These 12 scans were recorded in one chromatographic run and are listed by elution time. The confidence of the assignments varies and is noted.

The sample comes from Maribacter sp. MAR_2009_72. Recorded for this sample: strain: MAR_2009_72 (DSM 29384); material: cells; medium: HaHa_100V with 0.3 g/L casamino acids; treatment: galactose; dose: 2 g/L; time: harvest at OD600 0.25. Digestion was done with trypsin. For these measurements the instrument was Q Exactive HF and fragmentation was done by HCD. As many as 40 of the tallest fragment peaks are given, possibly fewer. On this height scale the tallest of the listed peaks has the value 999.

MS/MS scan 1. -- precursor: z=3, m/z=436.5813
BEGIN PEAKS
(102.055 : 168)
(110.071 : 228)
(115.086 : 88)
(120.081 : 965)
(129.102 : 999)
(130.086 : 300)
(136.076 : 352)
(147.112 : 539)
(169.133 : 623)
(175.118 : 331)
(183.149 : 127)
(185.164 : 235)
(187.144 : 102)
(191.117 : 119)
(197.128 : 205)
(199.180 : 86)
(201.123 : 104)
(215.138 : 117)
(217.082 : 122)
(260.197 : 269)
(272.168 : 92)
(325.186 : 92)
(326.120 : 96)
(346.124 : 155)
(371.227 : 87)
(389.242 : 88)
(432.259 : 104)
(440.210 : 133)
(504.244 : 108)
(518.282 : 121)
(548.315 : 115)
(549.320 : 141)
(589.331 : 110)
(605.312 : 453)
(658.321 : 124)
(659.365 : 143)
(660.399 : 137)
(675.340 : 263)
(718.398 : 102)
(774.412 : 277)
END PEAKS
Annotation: 147.112 (y1 +K), 260.197 (y2 +L), 389.242 (y3 +E), 518.282 (y4 +E), 605.312 (y5 +S), 718.398 (y6 +L), 589.331 (b5), 129.102 (y1-H2O), 130.086 (y1-NH3), 371.227 (y3-H2O), 346.124 (SEE internal), 102.055 (imm. E), 120.081 (imm. F)
ID: IKAFELSEELK selected as M+1 (prob. 99%)
PTMs: none
Theoretical neutral mass: 1305.7180 Da
Order not fixed by the main ion series: I1-E5

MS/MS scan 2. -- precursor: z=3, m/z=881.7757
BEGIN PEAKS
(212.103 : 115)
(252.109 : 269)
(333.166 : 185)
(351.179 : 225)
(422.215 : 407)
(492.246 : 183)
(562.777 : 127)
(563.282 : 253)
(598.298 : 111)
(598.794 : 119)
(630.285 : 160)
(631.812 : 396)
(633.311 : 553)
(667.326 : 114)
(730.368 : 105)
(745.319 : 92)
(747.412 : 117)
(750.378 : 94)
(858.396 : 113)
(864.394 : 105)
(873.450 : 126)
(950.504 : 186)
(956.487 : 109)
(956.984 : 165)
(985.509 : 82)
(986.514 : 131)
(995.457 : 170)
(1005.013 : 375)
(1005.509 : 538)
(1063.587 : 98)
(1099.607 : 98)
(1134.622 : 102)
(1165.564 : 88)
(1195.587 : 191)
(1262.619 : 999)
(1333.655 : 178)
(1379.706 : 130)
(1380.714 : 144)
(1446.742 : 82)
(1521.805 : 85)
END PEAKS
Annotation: 630.285 (y4), 745.319 (y5 +D), 858.396 (y6 +I), 995.457 (y7 +H), 1165.564 (y9 +GL), 1262.619 (y10 +P), 631.812 (y10^2), 1333.655 (y11 +A), 667.326 (y11^2), 1446.742 (y12 +L), 956.487 (y17^2), 1005.013 (y18^2 +P), 252.109 (b2 +HN), 351.179 (b3 +V), 422.215 (b4 +A), 633.311 (b6 +PN), 730.368 (b7 +P), 562.777 (b11^2), 1195.587 (b12 +A), 598.298 (b12^2), 1379.706 (b14 +LA), 750.378 (y13-H2O^2), 333.166 (b3-H2O), 212.103 (PN internal), 492.246 (PPPAE internal), 563.282 (PPPAEA internal), 956.984 (y17^2 M+1), 1005.509 (y18^2 M+1), 1380.714 (b14 M+1)
ID: HNVAPNPPPAEALAPGLHIDEYYR selected as M+2 (prob. 99%)
PTMs: none
Theoretical neutral mass: 2640.3085 Da
Order not fixed by the main ion series: H1-N2, P5-N6, P8-E11, G16-L17, E21-R24

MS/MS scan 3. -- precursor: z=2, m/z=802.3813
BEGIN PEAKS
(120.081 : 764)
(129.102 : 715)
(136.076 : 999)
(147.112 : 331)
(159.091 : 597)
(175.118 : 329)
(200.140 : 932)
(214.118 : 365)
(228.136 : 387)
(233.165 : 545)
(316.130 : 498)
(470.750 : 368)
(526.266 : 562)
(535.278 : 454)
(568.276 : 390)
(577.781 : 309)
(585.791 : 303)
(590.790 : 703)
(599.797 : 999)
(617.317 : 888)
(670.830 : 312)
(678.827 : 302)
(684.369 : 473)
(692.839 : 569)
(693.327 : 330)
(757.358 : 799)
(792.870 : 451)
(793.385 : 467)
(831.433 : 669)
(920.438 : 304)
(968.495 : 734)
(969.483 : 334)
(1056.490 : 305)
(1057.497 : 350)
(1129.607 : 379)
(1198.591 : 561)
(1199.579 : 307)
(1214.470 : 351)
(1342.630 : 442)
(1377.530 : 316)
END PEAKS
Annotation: 684.369 (b6), 831.433 (b7 +F), 968.495 (b8 +H), 535.278 (b9^2 +T), 1198.591 (b10 +E), 599.797 (b10^2), 692.839 (b11^2 +W), 757.358 (b12^2 +E), 678.827 (y11-H2O^2), 526.266 (b9-H2O^2), 590.790 (b10-H2O^2), 792.870 (p-H2O^2), 316.130 (EW internal), 120.081 (imm. F), 159.091 (imm. W)
ID: LDREGIFHTEWEA selected as M+1 (prob. 99%)
PTMs: none
Theoretical neutral mass: 1601.7474 Da
Order not fixed by the main ion series: L1-I6

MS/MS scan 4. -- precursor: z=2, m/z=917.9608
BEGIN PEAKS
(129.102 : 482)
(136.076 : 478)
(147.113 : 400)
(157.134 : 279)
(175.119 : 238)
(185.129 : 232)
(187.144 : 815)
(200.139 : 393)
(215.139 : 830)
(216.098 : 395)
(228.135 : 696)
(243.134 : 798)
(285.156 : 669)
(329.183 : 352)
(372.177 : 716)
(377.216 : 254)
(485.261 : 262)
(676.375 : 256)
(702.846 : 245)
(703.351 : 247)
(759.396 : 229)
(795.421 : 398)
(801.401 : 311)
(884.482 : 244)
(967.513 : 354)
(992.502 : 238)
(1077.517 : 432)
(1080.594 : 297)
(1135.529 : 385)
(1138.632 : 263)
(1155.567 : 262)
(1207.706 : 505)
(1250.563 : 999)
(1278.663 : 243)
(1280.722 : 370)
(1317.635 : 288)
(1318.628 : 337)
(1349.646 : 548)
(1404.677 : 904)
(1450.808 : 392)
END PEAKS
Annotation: 147.113 (y1 +K), 1077.517 (y9), 1404.677 (y12 +PMV), 702.846 (y12^2), 215.139 (b2 +TI), 329.183 (b3 +N), 129.102 (y1-H2O), 187.144 (a2), 703.351 (y12^2 M+1)
ID: TINTPMVTDNWDLSVK selected as M+1 (prob. 80%); alternatively something else (prob. 20%)

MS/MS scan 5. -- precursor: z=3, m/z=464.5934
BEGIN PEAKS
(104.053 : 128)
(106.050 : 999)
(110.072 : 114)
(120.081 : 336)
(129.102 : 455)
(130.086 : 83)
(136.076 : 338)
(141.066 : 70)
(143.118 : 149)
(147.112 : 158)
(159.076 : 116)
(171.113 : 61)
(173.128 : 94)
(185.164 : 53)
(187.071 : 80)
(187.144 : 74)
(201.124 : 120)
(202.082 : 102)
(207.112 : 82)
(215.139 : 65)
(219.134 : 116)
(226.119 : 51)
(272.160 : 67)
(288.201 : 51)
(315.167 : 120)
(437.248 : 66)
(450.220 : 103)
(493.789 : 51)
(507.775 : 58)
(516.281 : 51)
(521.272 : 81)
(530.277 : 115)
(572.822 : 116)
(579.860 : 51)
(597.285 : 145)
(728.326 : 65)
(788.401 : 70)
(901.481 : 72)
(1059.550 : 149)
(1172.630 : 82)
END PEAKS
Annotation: 106.050 (y1 +S), 219.134 (y2 +L), 187.071 (b2 +AD), 315.167 (b3 +K), 788.401 (b7), 901.481 (b8 +L), 1059.550 (b10 +TG), 530.277 (b10^2), 1172.630 (b11 +L), 201.124 (y2-H2O), 521.272 (b10-H2O^2), 159.076 (a2), 143.118 (GL-CO internal), 171.113 (GL internal), 187.144 (LT-CO internal), 215.139 (LT internal), 272.160 (LTG internal), 104.053 (imm. M)
ID: ADKMKDVLTGLLS selected as M+1 (prob. 99%)
PTMs: none
Theoretical neutral mass: 1389.7538 Da
Order not fixed by the main ion series: A1-D2, M4-V7, T9-G10

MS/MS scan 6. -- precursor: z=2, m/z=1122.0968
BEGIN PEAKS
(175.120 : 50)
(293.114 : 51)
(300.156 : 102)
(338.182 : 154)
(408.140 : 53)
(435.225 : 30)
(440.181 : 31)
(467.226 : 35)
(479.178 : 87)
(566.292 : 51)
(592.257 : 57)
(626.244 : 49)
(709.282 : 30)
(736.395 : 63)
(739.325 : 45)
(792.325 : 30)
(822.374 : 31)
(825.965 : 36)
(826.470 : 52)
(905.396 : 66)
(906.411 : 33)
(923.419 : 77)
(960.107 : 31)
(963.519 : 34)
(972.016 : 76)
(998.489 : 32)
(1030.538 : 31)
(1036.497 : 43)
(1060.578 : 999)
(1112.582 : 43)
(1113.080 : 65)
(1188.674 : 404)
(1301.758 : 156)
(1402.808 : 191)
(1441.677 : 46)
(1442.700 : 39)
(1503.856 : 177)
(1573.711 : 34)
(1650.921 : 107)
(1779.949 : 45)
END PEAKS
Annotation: 175.120 (y1 +R), 338.182 (y2 +Y), 467.226 (y3 +E), 566.292 (y4 +V), 736.395 (y6 +GI), 963.519 (y8 +NL), 1060.578 (y9 +P), 1188.674 (y10 +K), 1301.758 (y11 +L), 1402.808 (y12 +T), 1503.856 (y13 +T), 1650.921 (y14 +F), 825.965 (y14^2), 1779.949 (y15 +E), 972.016 (y16^2 +Y), 300.156 (b3 +IAD), 592.257 (b5 +YE), 739.325 (b6 +F), 822.374 (b7-H2O), 923.419 (b8-H2O), 1036.497 (b9-H2O), 1112.582 (p-H2O^2), 1113.080 (p-NH3^2), 293.114 (YE internal), 408.140 (DYE internal), 440.181 (YEF internal), 479.178 (ADYE internal), 826.470 (y14^2 M+1)
ID: IADYEFTTLKPNLGIVEYR selected as M+1 (prob. 99%)
PTMs: none
Theoretical neutral mass: 2241.1681 Da
Order not fixed by the main ion series: I1-D3, N12-L13, G14-I15

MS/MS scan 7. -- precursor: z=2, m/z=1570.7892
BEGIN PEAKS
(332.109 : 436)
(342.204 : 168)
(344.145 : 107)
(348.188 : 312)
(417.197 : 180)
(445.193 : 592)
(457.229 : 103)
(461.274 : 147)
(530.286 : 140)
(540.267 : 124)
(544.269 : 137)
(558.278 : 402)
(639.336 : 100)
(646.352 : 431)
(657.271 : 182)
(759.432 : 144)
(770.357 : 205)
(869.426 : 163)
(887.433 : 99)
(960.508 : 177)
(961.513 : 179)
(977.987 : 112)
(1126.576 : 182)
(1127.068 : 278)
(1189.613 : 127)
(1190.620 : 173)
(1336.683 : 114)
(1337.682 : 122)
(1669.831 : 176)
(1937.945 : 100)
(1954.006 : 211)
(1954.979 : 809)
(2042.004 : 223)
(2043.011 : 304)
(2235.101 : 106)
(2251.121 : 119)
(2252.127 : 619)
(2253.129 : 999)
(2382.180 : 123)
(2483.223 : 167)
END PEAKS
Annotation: 348.188 (y3 +SNK), 461.274 (y4 +I), 646.352 (y6 +GQ), 759.432 (y7 +I), 960.508 (y9 +SN), 1189.613 (y11 +TQ), 1336.683 (y12 +F), 1669.831 (y15 +GFQ[Deamidated]), 1954.979 (y18 +PST), 977.987 (y18^2), 2042.004 (y19 +S), 2252.127 (y21 +PL), 1126.576 (y21^2), 332.109 (b3 +TDD), 445.193 (b4 +L), 558.278 (b5 +I), 887.433 (b8 +VTE), 1937.945 (y18-NH3), 2235.101 (y21-NH3), 540.267 (b5-H2O), 639.336 (b6-H2O), 869.426 (b8-H2O), 417.197 (a4), 530.286 (a5), 342.204 (DLI internal), 344.145 (DDL internal), 457.229 (DDLI internal), 961.513 (y9 M+1), 1190.620 (y11 M+1), 1337.682 (y12 M+1), 2043.011 (y19 M+1), 2253.129 (y21 M+1)
ID: TDDLIVTEPLSPSTGFQ[Deamidated]FTQSNIGQISNK selected as M+2 (prob. 90%)
PTMs: deamidation on Q17
Theoretical neutral mass: 3137.5405 Da
Order not fixed by the main ion series: T1-D3, V6-E8, P9-L10, P12-T14, G15-Q17, T19-Q20, S21-N22, G24-Q25, S27-K29

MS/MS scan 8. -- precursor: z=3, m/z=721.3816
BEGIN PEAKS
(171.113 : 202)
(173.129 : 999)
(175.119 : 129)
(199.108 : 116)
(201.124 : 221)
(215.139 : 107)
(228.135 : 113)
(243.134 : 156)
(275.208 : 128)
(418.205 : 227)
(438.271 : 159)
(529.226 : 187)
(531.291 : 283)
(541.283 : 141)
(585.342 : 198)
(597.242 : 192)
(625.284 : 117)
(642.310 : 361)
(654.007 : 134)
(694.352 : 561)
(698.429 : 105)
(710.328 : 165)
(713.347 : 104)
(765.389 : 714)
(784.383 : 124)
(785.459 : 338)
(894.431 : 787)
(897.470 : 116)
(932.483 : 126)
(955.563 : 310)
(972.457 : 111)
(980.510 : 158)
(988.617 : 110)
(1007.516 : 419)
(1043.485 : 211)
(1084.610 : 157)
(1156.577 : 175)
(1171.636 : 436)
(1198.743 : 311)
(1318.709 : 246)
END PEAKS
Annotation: 275.208 (y2 +KK), 438.271 (y3 +Y), 585.342 (y4 +F), 698.429 (y5 +L), 785.459 (y6 +S), 955.563 (y8 +GL), 1084.610 (y9 +E), 1171.636 (y10 +S), 1318.709 (y11 +F), 980.510 (y17^2), 654.007 (y17^3), 201.124 (b2 +SL), 1007.516 (b18^2), 173.129 (a2), 171.113 (GL internal), 199.108 (PT internal), 228.135 (NL internal), 529.226 (PTESN internal), 642.310 (PTESNL internal)
ID: SLPTESNLFSEGLSLFYKK selected as M+2 (prob. 98%)
PTMs: none
Theoretical neutral mass: 2159.1150 Da
Order not fixed by the main ion series: S1-L2, P3-L8, G12-L13

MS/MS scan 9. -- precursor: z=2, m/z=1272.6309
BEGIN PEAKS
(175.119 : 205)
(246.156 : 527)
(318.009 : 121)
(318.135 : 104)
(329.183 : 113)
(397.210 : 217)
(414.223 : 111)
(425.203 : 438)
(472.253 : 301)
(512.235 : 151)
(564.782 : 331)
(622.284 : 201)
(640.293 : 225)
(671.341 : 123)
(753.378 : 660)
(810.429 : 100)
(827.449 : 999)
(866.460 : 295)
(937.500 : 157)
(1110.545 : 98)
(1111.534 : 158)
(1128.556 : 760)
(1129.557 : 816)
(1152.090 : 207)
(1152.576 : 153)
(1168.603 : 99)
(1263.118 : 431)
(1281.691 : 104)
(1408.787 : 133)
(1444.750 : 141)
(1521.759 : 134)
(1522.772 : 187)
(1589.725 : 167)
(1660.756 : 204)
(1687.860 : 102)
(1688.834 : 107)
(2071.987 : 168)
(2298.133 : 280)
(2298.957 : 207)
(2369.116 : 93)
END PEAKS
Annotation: 1168.603 (y10), 1281.691 (y11 +L), 1444.750 (y12 +Y), 1687.860 (y14 +NE), 1263.118 (p-H2O^2)
ID: WGVAAEELNEYLDYESTLLVTK selected as M+1 (prob. 50%); alternatively WGVAAEELN[Deamidated]EYLDYESTLLVTK (prob. 5%); alternatively something else (prob. 45%)
The extra dalton could be deamidation or an isotope peak.

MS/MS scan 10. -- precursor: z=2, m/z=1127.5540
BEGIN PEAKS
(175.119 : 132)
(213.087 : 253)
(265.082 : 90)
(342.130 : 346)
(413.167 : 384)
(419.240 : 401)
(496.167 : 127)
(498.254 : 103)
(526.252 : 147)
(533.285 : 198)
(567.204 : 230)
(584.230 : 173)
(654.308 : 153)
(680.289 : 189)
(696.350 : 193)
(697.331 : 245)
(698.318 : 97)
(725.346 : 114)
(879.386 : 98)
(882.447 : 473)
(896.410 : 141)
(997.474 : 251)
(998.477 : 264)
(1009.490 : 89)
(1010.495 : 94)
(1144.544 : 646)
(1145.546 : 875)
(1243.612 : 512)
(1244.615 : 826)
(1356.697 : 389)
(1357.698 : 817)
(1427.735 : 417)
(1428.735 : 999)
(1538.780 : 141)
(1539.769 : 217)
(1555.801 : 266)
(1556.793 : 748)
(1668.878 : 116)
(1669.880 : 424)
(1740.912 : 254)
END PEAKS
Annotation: 175.119 (y1 +R), 419.240 (y3 +PF), 533.285 (y4 +N), 696.350 (y5 +Y), 882.447 (y7 +SV), 997.474 (y8 +D), 1144.544 (y9 +F), 1243.612 (y10 +V), 1356.697 (y11 +L), 1427.735 (y12 +A), 1555.801 (y13 +Q), 1668.878 (y14 +L), 584.230 (b6), 896.410 (b9 +LQA), 1009.490 (b10 +L), 1538.780 (y13-NH3), 496.167 (b5-NH3), 567.204 (b6-NH3), 680.289 (b7-NH3), 879.386 (b9-NH3), 213.087 (PD internal), 342.130 (PDE internal), 413.167 (PDEA internal), 526.252 (PDEAL internal), 654.308 (PDEALQ internal), 998.477 (y8 M+1), 1010.495 (b10 M+1), 1145.546 (y9 M+1), 1244.615 (y10 M+1), 1357.698 (y11 M+1), 1428.735 (y12 M+1), 1556.793 (y13 M+1), 1669.880 (y14 M+1)
ID: GNPDEALQALVFDSVYNPFR selected as M+2 (prob. 99%)
PTMs: none
Theoretical neutral mass: 2251.0909 Da
Order not fixed by the main ion series: G1-A6, S14-V15, P18-F19

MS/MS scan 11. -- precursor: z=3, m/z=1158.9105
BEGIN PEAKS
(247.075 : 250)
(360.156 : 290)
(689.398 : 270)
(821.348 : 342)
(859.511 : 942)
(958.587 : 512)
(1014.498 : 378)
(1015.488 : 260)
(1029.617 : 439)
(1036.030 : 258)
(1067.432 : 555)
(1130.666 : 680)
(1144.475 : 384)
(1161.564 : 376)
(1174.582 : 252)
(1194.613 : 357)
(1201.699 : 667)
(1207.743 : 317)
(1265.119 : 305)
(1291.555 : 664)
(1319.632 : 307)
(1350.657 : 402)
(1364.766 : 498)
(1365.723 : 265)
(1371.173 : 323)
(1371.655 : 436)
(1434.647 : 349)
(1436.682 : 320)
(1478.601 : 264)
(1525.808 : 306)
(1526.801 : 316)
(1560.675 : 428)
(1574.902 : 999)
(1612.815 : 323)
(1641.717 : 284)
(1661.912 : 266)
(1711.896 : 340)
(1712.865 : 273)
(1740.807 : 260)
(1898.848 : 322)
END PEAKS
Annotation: 1525.808 (y12), 1612.815 (y13 +S), 1711.896 (y14 +V), 1036.030 (y17^2 +PFD), 1265.119 (y21^2), 1526.801 (y12 M+1)
ID: NVTASETAGIDVDEPFDVSPYAHALFQYFLR selected as M+2 (prob. 60%); alternatively something else (prob. 40%)

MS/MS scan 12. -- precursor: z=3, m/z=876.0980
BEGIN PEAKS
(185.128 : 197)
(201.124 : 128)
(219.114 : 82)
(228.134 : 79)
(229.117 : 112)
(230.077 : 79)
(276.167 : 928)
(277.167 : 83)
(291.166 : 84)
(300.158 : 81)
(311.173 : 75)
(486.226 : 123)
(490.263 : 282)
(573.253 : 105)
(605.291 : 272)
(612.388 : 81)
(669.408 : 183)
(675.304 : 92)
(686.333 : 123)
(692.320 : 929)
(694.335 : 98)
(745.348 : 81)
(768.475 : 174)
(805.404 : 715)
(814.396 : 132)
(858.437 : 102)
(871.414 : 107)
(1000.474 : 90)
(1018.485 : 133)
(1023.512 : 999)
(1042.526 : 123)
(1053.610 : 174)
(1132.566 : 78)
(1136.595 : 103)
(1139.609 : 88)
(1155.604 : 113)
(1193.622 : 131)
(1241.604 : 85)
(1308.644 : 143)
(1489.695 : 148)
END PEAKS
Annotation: 276.167 (y2 +TR), 490.263 (y4 +VD), 605.291 (y5 +D), 692.320 (y6 +S), 805.404 (y7 +I), 1023.512 (y9 +FA), 1136.595 (y10 +L), 1193.622 (y11 +G), 1308.644 (y12 +N[Deamidated]), 185.128 (b2 +AL), 573.253 (b6), 686.333 (b7 +L), 814.396 (b8 +Q), 871.414 (b9 +G), 1018.485 (b10 +F), 1489.695 (b15), 858.437 (y8-H2O), 1000.474 (b10-H2O), 201.124 (SL internal), 219.114 (FA internal), 229.117 (LD internal), 300.158 (LAD internal)
ID: ALADDSLQGFLDAN[Deamidated]GLFAISDVDTR selected as M+1 (prob. 90%)
PTMs: deamidation on N14
Theoretical neutral mass: 2624.2606 Da
Order not fixed by the main ion series: A1-L2, A3-S6, L11-A13, F17-A18, V22-D23, T24-R25